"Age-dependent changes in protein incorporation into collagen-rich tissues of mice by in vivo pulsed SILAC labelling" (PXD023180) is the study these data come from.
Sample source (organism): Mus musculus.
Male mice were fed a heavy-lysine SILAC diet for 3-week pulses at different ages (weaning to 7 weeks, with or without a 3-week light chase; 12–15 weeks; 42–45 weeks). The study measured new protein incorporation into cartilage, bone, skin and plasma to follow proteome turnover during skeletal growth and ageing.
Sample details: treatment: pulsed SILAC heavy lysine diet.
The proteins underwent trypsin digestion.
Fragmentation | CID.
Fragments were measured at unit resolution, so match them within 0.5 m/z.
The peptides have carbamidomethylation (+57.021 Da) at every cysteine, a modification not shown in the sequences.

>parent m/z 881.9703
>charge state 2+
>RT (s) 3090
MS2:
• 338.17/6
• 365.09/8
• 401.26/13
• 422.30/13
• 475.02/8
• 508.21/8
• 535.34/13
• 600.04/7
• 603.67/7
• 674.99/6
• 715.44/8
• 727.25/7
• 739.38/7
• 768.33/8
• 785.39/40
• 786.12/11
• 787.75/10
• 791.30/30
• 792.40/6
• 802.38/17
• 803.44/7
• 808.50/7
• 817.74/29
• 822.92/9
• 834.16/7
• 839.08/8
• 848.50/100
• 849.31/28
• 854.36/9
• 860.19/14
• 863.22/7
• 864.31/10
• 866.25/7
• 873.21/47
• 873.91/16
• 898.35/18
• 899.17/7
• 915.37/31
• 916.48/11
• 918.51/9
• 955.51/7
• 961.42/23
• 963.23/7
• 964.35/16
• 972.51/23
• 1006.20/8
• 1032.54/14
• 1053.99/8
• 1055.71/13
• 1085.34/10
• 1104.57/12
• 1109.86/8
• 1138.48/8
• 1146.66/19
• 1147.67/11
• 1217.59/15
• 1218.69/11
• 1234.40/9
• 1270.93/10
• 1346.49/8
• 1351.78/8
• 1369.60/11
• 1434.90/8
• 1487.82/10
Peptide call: QFAAQANAIGPWIQNK(+6.02) (confidence 99%)
Mods: a heavy SILAC label on K16; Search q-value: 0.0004; Protein: Alpha-actinin-2 (Actn2, Q9JI91); Residues: 641-656; Protein's organism: Mus musculus; Observed mass: 1761.926 Da
Labelled peaks: 848.50 = y7, 873.21 = parent-H2O++, 785.39 = b8-NH3, 915.37 = b9, 791.30 = y6, 849.31 = y7 13C, 972.51 = b10, 961.42 = y8, 1146.66 = y10, 898.35 = b9-NH3, 802.38 = b8, 1217.59 = y11, 1032.54 = y9, 401.26 = b4-NH3, 1218.69 = y11 13C, 916.48 = b9 13C, 1147.67 = y10 13C, 1487.82 = y14, 508.21 = y4, 1351.78 = b13-NH3, 600.04 = b6-NH3, 899.17 = b9-NH3 13C, 803.44 = b8 13C, 955.51 = b10-NH3, 792.40 = y6 13C